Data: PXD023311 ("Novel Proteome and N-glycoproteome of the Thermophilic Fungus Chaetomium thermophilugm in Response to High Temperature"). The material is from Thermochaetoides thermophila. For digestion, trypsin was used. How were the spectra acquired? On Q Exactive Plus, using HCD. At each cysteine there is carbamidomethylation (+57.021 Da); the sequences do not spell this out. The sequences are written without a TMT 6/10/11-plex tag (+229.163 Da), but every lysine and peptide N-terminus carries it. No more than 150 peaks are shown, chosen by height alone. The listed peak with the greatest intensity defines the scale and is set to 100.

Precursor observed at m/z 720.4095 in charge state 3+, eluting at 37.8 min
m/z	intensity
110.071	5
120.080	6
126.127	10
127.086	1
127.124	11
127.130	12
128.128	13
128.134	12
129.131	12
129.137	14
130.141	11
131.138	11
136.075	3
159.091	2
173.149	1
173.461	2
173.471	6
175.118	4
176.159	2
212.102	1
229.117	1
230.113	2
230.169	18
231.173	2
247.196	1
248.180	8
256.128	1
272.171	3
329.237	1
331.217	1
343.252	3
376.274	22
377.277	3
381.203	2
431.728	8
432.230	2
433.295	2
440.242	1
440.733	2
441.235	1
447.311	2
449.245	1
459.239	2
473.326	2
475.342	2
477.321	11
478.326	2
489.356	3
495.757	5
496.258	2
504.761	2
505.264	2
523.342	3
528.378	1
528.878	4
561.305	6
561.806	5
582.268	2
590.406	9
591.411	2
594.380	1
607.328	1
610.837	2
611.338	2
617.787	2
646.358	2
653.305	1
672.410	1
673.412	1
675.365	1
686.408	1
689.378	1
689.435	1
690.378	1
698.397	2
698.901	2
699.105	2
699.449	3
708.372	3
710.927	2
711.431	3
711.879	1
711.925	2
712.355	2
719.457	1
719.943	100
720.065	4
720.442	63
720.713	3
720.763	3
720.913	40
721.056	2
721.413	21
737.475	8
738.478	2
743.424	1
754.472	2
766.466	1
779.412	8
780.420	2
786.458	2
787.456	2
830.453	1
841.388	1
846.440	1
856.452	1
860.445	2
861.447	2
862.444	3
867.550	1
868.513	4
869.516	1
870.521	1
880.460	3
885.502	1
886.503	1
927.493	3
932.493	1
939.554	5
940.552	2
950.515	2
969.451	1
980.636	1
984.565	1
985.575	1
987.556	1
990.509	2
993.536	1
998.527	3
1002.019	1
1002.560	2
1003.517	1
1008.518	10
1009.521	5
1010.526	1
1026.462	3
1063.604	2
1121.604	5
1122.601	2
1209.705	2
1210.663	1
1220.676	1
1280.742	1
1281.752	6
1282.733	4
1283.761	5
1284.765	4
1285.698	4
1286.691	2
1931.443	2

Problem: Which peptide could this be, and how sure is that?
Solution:
1. TQ[Deamidated]FTATQLVAMFLTK (confidence 0.98)

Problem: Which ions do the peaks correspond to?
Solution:
immonium F 120.080
tag reporter 126.127
tag reporter 127.124
tag reporter 127.130
tag reporter 128.128
tag reporter 128.134
tag reporter 129.131
tag reporter 129.137
tag reporter 130.141
tag reporter 131.138
tag ion 230.169
tag ion iso1 231.173
b1 331.217
y1 376.274
y1 iso1 377.277
y2 477.321
y2 iso1 478.326
y3 590.406
y3 iso1 591.411
b3 607.328
b4 708.372
y4 737.475
y4 iso1 738.478
b5 779.412
b5 iso1 780.420
b6-H2O 862.444
y5 868.513
y5 iso1 869.516
y5 iso2 870.521
b6 880.460
y6 939.554
y6 iso1 940.552
b7-H2O 990.509
b7 1008.518
b7 iso1 1009.521
b7 iso2 1010.526
b8 1121.604
b8 iso1 1122.601
b9 1220.676

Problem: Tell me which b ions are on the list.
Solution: b1, b3, b4, b5, b6, b7, b8 and b9.